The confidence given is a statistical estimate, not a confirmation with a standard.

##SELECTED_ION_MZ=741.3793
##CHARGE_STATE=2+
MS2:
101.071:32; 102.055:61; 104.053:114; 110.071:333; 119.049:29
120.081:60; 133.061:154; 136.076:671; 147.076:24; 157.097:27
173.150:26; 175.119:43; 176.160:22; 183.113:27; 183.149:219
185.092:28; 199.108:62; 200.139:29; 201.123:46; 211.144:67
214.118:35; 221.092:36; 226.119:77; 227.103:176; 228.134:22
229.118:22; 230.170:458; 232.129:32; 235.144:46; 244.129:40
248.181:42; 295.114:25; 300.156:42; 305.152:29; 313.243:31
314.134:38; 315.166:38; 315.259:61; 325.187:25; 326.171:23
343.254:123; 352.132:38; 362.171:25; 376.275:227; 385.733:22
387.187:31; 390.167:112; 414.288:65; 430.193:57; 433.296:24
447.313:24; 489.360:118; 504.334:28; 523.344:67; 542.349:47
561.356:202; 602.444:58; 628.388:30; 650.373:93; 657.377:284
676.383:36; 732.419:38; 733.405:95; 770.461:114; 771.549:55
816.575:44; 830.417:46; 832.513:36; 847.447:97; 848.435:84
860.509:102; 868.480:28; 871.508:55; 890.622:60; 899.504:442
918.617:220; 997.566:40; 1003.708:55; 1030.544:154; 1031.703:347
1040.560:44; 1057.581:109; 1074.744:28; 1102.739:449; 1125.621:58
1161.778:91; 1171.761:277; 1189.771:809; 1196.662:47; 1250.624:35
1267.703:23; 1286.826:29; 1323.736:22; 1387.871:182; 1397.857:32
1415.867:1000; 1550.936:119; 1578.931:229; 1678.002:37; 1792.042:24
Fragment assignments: 101.071 is imm(Q); 102.055 is imm(E); 104.053 is imm(M); 133.061 is y_1+; 136.076 is imm(Y); 214.118 is y_2-H2O+; 230.170 is cleaved tag; 232.129 is y_2+; 315.259 is a_1+; 343.254 is b_1+; 352.132 is MYG internal; 414.288 is b_2+; 542.349 is b_3+; 657.377 is b_4+; 770.461 is b_5+; 871.508 is a_6+; 899.504 is b_6+; 1030.544 is b_7+; 1250.624 is b_9+
Rank 1: [+229.1629]-IAQDLEMYGVN
Conf.: near certain
PTMs: a TMT 6/10/11-plex tag on the N-terminus; Chemical formula: C62[13C]4H105N14[15N]O21S; Monoisotopic mass: 1480.7435 Da; Precursor mass error: +0.4 ppm; Termini: one end was not made by the enzyme

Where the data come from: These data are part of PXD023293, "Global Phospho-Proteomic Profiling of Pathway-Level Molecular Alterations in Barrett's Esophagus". Sample species: Homo sapiens. Sample details: material: esophageal biopsy; multiplexed: Barrett's esophagus, paired adjacent normal and non-Barrett's control biopsies. The proteins had been digested by trypsin. The mass spectrometer was Q Exactive HF-X. Fragment m/z values are singly charged equivalents where a charge could be assigned, and as recorded otherwise.